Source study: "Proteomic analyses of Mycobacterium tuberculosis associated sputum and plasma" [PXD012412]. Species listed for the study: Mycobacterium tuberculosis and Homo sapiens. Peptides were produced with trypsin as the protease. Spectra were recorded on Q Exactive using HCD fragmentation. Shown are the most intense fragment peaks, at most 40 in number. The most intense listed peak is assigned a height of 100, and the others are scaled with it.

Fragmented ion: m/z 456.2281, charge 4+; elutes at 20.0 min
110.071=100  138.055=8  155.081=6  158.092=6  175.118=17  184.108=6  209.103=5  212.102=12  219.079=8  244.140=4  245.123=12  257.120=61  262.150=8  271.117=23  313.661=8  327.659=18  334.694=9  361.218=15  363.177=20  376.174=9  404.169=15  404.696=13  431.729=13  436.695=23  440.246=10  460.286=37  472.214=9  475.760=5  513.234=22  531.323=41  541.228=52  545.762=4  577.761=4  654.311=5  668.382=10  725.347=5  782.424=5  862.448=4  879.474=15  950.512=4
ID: RSC[Carbamidomethyl]HLAM[Oxidation]APNHAVVSR
ID confidence: high
Molecular formula: C74H124N28O22S2
Monoisotopic mass: 1820.8886 Da
Error: -2.9 ppm
Matched intensity: 85%
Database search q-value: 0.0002
Protein: Lactotransferrin (LTF, P02788)
Neutral mass: 1820.883 Da
Interpreted peaks: 175.118 = y1, 262.150 = y2, 361.218 = y3, 460.286 = y4, 531.323 = y5, 668.382 = y6, 334.694 = y6²⁺, 782.424 = y7, 879.474 = y8, 440.246 = y8²⁺, 950.512 = y9, 475.760 = y9²⁺, 244.140 = b2, 404.169 = b3, 541.228 = b4, 271.117 = b4²⁺, 654.311 = b5, 327.659 = b5²⁺, 725.347 = b6, 363.177 = b6²⁺, 436.695 = b7²⁺, 472.214 = b8²⁺, 577.761 = b10²⁺, 158.092 = y1-NH3, 245.123 = y2-NH3, 862.448 = y8-NH3, 431.729 = y8-NH3²⁺, 376.174 = a3, 513.234 = a4, 184.108 = int(PN-CO), 209.103 = int(HA), 212.102 = int(PN), 219.079 = int(AM[Oxidation]), 110.071 = immonium H